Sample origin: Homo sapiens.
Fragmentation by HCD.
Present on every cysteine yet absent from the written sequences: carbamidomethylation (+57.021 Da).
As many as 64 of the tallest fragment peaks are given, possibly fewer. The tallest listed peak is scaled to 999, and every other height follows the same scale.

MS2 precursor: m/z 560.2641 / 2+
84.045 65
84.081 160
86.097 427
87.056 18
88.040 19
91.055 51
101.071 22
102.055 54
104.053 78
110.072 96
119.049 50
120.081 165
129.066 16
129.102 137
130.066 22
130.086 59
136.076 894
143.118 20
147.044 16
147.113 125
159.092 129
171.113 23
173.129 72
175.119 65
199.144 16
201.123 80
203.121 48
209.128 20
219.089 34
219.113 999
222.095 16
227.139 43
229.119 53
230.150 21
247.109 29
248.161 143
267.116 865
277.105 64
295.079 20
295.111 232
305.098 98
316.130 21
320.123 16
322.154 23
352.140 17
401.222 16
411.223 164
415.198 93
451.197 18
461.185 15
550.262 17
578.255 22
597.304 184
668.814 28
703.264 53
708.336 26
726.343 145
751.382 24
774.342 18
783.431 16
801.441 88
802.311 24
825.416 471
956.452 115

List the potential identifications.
{"YMVEWYTK": "99%"}

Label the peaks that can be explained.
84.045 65 E-H2O immonium
84.081 160 K-NH3 immonium
86.097 427 unknown
87.056 18 unknown
88.040 19 unknown
91.055 51 unknown
101.071 22 unknown
102.055 54 E immonium
104.053 78 M immonium
110.072 96 unknown
119.049 50 unknown
120.081 165 unknown
129.066 16 unknown
129.102 137 y(1)-H2O
130.066 22 unknown
130.086 59 y(1)-NH3
136.076 894 Y immonium
143.118 20 unknown
147.044 16 unknown
147.113 125 y(1)
159.092 129 W immonium
171.113 23 unknown
173.129 72 unknown
175.119 65 unknown
199.144 16 unknown
201.123 80 internal VE-CO
203.121 48 unknown
209.128 20 unknown
219.089 34 unknown
219.113 999 unknown
222.095 16 unknown
227.139 43 unknown
229.119 53 internal VE
230.150 21 y(2)-H2O
247.109 29 unknown
248.161 143 y(2)
267.116 865 a(2)
277.105 64 unknown
295.079 20 unknown
295.111 232 b(2)
305.098 98 unknown
316.130 21 internal EW
320.123 16 unknown
322.154 23 unknown
352.140 17 unknown
401.222 16 unknown
411.223 164 y(3)
415.198 93 internal VEW
451.197 18 internal WYT
461.185 15 unknown
550.262 17 unknown
578.255 22 unknown
597.304 184 y(4)
668.814 28 unknown
703.264 53 unknown
708.336 26 y(5)-H2O
726.343 145 y(5)
751.382 24 unknown
774.342 18 unknown
783.431 16 unknown
801.441 88 unknown
802.311 24 unknown
825.416 471 y(6)
956.452 115 y(7)

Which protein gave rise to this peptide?
Cytosolic 5'-nucleotidase 3A (NT5C3A, Q9H0P0), residues 148 to 155.